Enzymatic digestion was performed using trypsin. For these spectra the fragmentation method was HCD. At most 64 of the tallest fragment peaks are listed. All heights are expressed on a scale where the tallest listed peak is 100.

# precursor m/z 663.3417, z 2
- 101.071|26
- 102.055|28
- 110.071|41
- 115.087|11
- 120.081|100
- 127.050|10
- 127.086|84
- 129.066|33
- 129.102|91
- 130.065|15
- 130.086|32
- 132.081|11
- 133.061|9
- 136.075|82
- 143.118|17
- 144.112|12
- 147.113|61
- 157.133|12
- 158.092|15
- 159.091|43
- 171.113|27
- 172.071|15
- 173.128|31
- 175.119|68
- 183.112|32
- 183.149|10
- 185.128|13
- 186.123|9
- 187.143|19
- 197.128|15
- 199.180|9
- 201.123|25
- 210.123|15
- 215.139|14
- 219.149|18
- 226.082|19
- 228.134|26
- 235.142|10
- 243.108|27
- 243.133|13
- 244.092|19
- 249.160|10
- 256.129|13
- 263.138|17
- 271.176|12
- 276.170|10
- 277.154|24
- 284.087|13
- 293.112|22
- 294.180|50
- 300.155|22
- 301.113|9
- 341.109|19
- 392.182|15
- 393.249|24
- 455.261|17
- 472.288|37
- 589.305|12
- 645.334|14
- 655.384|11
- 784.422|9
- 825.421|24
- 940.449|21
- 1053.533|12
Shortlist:
1) AGNEGLEYVVFK (firm)
Chemical formula: C61H92N14O19
Theoretical neutral mass: 1324.6663 Da
Share of listed intensity explained: 43%
Backbone bonds with an ion: 7 of 11
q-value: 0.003
Precursor neutral mass: 1324.669 Da
Specificity: one end was not made by the enzyme
Annotation: 101.071 is a2, 102.055 is imm(E), 120.081 is imm(F), 129.066 is b2, 129.102 is y1-H2O, 130.086 is y1-NH3, 136.075 is imm(Y), 147.113 is y1, 226.082 is b3-NH3, 243.108 is b3, 276.170 is y2-H2O, 277.154 is y2-NH3, 294.180 is y2, 300.155 is internal-EGL, 301.113 is internal-GNE, 392.182 is internal-EYV, 393.249 is y3, 655.384 is y5, 784.422 is y6